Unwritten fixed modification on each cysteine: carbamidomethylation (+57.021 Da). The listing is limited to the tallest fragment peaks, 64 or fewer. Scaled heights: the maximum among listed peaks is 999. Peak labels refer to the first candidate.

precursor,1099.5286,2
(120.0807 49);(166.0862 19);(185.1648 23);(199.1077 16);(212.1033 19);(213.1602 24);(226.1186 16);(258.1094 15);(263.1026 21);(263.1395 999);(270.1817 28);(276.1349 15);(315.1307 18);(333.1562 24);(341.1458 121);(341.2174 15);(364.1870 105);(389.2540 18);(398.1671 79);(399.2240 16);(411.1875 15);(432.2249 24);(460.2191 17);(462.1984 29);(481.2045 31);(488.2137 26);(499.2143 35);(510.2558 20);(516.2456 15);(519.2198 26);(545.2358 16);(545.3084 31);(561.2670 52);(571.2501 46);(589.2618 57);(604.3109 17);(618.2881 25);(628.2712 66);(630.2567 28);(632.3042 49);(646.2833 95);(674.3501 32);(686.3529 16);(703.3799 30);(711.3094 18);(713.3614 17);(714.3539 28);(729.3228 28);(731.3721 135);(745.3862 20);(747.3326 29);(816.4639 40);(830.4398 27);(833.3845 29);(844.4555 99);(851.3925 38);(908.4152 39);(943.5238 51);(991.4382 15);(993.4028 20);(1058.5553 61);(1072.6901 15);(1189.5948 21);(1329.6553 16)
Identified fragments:
y1: 166.0862
y2: 263.1395
y3: 364.1870
y8: 851.3925
y9: 908.4152
b2: 213.1602
b3: 270.1817
b5: 545.3084
b6: 674.3501
b7: 731.3721
b8: 844.4555
b9: 943.5238
b10: 1058.5553
b11: 1189.5948
y8-H2O: 833.3845
b7-H2O: 713.3614
b13-H2O: 1329.6553
a2: 185.1648
a7: 703.3799
a8: 816.4639
TP internal: 199.1077
GPG internal: 212.1033
PGA internal: 226.1186
QE internal: 258.1094
DF internal: 263.1026
FQ internal: 276.1349
QEG internal: 315.1307
GFQ internal: 333.1562
PGAD internal: 341.1458
EGIV internal: 399.2240
VGFQ internal: 432.2249
GFQE internal: 462.1984
PGADF internal: 488.2137
PGADFT internal: 589.2618
F immonium: 120.0807
Putative peptide: IVGFQEGIVDMTGPGADFTPF
Confidence: 99%
Monoisotopic mass: 2197.0402 Da; Precursor mass error: +1.1 ppm; Matched intensity: 72%; Backbone bonds with an ion: 14 of 20

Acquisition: The peptides come from proteins digested with trypsin. The mass spectrometer used for acquisition was Orbitrap Exploris 480.